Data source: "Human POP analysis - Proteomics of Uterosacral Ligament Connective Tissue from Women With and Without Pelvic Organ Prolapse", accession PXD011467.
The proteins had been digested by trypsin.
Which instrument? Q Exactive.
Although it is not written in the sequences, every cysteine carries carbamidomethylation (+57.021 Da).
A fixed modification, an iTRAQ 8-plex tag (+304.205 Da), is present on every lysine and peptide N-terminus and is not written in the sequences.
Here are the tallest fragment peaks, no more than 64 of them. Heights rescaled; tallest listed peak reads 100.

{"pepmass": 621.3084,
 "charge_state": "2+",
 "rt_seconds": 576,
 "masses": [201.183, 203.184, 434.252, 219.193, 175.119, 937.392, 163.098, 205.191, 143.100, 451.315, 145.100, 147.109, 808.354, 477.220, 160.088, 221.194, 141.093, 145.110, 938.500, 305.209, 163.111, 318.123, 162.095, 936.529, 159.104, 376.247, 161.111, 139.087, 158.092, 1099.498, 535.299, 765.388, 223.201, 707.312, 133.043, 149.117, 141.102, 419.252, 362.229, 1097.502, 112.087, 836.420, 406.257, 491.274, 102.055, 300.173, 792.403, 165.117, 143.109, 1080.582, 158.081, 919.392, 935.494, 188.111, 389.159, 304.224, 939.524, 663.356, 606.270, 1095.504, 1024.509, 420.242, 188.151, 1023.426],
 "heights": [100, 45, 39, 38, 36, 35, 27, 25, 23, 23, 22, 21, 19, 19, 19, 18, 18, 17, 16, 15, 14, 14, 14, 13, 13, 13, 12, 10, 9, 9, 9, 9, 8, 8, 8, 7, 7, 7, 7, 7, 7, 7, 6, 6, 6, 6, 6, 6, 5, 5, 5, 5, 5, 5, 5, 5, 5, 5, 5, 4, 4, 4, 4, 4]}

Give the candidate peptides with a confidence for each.
ETTEAACR, high

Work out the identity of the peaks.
{"E immonium": 102.06, "R-17 immonium": 112.09, "C(cam) immonium": 133.04, "y1-17": 158.09, "y1": 175.12, "intact tag": 305.21, "y2-17": 318.12, "y3-17": 389.16, "a1": 406.26, "b1": 434.25, "y4": 477.22, "b2": 535.30, "y5": 606.27, "y6": 707.31, "b4": 765.39, "y7": 808.35, "b5": 836.42}

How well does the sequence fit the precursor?
Theory gives m/z 621.3085; the error is then -0.2 ppm.